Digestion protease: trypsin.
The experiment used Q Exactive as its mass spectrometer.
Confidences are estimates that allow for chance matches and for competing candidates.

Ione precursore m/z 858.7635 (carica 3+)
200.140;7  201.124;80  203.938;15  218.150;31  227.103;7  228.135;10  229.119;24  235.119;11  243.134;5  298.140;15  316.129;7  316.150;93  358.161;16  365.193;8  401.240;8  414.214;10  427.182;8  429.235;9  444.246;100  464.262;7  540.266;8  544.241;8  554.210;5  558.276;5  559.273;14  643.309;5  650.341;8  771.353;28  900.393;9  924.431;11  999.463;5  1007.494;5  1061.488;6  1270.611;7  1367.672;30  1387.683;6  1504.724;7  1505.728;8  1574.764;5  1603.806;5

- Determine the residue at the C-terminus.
  K, that is, lysine.

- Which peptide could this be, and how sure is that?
  SIDLEWVQVHPTGLVEPDDPEAK (99%)

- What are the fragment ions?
  y2-H2O at 200.140 | b2 at 201.124 | y2 at 218.150 | EP internal at 227.103 | VQ internal at 228.135 | ID internal at 229.119 | HP internal at 235.119 | LE internal at 243.134 | b3-H2O at 298.140 | EW internal at 316.129 | b3 at 316.150 | DLE internal at 358.161 | QVH internal at 365.193 | a4 at 401.240 | WVQ internal at 414.214 | b4 at 429.235 | y4 at 444.246 | VQVH internal at 464.262 | b5-H2O at 540.266 | DLEW internal at 544.241 | PDDPE internal at 554.210 | b5 at 558.276 | y5 at 559.273 | y7 at 771.353 | y8 at 900.393 | y9 at 999.463 | y12 at 1270.611 | y13 at 1367.672 | y14 at 1504.724 | y14 iso1 at 1505.728 | y15 at 1603.806